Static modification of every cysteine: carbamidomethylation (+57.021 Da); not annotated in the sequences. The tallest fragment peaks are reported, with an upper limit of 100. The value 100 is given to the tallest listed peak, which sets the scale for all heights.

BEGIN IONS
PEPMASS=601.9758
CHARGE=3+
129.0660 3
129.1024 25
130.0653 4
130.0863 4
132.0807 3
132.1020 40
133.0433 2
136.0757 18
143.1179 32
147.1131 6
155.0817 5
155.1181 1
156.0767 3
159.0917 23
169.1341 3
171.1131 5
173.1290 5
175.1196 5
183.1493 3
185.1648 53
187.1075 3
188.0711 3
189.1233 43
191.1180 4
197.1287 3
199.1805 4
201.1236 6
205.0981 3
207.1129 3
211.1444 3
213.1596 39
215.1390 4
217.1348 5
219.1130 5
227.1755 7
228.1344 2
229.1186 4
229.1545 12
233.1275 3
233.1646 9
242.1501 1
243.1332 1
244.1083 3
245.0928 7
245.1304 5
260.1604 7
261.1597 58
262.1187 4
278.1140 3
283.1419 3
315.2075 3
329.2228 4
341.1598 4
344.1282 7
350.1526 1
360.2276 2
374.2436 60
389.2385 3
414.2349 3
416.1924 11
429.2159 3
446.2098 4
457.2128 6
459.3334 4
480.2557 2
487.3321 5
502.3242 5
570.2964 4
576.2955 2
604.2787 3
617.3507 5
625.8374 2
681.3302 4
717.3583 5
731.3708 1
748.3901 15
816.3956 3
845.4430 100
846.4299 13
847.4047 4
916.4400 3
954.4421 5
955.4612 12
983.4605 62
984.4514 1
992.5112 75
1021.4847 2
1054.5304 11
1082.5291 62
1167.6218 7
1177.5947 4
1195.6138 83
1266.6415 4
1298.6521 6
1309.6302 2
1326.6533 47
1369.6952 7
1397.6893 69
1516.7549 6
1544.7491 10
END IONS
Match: KICTLDDHVLMAFAGL
Est. probability: 99%
Chemical formula: C80H130N20O23S2
Calculated monoisotopic mass: 1802.9059 Da
Precursor mass error: -0.2 ppm
Matched intensity: 39%
Bonds covered: 9 of 15
From protein: Proteasome subunit alpha type (NEMVEDRAFT_v1g179894, A7RMQ8)
Residues: 63-78
Species: Nematostella vectensis
Termini: one end was not made by the enzyme
Annotation: 132.10 -> y1, 133.04 -> immonium C(cam), 171.11 -> y2-H2O, 189.12 -> y2, 242.15 -> y3-H2O, 243.13 -> b4-H2O²⁺, 260.16 -> y3, 350.15 -> int MAF, 731.37 -> b6, 955.46 -> a8, 983.46 -> b8, 1054.53 -> a9, 1082.53 -> b9, 1167.62 -> a10, 1177.59 -> b10-H2O, 1195.61 -> b10, 1298.65 -> a11, 1309.63 -> b11-NH3, 1326.65 -> b11, 1369.70 -> a12, 1397.69 -> b12, 1516.75 -> a13, 1544.75 -> b13

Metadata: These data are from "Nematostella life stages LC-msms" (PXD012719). The analysed material came from Nematostella vectensis. Proteins were digested with trypsin. Instrument = Q Exactive. The peak lists were processed by MaxQuant, which moves fragments of known charge to their 1+ m/z.